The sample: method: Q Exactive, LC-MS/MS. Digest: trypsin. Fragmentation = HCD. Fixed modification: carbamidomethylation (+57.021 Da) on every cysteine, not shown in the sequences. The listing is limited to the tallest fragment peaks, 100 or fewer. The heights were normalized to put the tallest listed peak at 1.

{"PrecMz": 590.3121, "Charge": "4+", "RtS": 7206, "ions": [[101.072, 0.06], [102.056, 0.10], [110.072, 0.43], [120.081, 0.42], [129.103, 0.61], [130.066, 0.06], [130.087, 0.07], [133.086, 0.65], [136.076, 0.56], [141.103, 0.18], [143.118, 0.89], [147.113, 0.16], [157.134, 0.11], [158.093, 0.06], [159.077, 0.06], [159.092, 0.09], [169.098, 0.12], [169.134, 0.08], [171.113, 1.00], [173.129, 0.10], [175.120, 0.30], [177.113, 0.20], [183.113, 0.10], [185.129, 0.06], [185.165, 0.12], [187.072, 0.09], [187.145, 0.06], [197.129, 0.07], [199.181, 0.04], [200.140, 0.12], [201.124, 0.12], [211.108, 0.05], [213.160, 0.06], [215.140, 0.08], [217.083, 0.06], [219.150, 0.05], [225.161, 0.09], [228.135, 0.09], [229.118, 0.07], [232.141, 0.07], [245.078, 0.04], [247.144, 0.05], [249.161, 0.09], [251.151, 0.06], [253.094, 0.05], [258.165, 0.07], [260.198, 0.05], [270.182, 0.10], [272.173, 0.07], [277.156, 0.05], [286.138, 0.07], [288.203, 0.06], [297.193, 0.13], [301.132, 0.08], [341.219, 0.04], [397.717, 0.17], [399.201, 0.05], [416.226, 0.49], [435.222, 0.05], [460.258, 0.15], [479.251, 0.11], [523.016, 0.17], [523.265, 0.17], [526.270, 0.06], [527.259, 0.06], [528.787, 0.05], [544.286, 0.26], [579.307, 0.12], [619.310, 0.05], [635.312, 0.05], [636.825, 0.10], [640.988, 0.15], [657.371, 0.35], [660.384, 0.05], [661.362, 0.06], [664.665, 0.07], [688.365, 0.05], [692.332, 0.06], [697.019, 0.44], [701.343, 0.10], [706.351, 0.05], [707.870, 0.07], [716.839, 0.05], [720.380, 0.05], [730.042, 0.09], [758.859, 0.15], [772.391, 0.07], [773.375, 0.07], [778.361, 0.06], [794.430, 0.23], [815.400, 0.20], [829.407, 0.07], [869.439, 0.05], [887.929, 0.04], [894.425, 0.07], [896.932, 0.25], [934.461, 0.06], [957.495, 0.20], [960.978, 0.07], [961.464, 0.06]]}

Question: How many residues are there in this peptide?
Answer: 21 residues.

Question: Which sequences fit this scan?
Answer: AVVPAKYLDEDTVYHLQPSGR
Reliability: 0.99

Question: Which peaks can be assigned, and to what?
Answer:
171.113 b2
143.118 a2
136.076 Y immonium
416.226 y4
697.019 y18^3+
110.072 H immonium
657.371 y6
175.120 y1
544.286 y5
896.932 y15^2+
794.430 y7
815.400 y14^2+
957.495 y8
141.103 PA-28 internal
523.016 y18^4+
397.717 y7^2+
523.265 y18^4+ isotope
758.859 y13^2+
640.988 y16^3+
460.258 PAKY internal
297.193 PAK internal
201.124 TV internal
169.098 PA internal
200.140 AK internal
579.307 y10^2+
479.251 y8^2+
270.182 b3
701.343 y12^2+
102.056 E immonium
183.113 TV-18 internal
173.129 TV-28 internal
636.825 y11^2+
730.042 y19^3+
249.161 YL-28 internal
301.132 YH internal
169.134 VP-28 internal
232.141 y2
229.118 LD internal
664.665 y17^3+
960.978 y16^2+
197.129 VP internal
101.072 Q immonium
217.083 DT internal
158.093 y1-17
251.151 HL internal
527.259 y5-17
526.270 y5-18
399.201 y4-17
688.365 PAKYLD internal
277.156 YL internal
528.787 y9^2+
245.078 DE internal
887.929 y15-18^2+